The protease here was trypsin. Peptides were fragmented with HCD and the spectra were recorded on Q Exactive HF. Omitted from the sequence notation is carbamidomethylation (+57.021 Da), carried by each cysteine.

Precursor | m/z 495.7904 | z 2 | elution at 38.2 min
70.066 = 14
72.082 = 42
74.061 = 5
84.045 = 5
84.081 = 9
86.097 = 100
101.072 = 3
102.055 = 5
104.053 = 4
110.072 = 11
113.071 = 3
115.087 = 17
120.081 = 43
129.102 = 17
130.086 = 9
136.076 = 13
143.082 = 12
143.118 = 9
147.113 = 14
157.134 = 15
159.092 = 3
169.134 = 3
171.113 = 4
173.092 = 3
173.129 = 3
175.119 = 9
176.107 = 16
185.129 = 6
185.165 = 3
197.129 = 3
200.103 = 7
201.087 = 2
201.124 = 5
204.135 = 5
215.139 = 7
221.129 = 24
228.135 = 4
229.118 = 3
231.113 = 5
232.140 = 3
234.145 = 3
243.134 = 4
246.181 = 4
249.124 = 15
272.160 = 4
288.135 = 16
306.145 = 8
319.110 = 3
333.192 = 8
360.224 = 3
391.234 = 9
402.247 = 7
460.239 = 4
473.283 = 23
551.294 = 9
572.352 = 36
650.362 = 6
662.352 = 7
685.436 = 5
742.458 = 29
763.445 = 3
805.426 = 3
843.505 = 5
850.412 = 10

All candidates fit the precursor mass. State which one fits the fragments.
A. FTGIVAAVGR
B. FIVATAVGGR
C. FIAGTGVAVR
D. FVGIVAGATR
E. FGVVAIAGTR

A fits best. Counting the matched b and y ions gives 10 for A, 4 for B, 2 for C, 2 for D and 3 for E.

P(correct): 0.99
Fragment ions: immonium V 72.082, immonium T 74.061, immonium L/I 86.097, int AA-CO 115.087, immonium F 120.081, int AA 143.082, int GI-CO 143.118, int GI 171.113, y1 175.119, a2 221.129, int AVG 228.135, b2-H2O 231.113, y2 232.140, b2 249.124, int TGI 272.160, b3-H2O 288.135, b3 306.145, y4 402.247, y5 473.283, y6 572.352, y7 685.436, y8 742.458, y9 843.505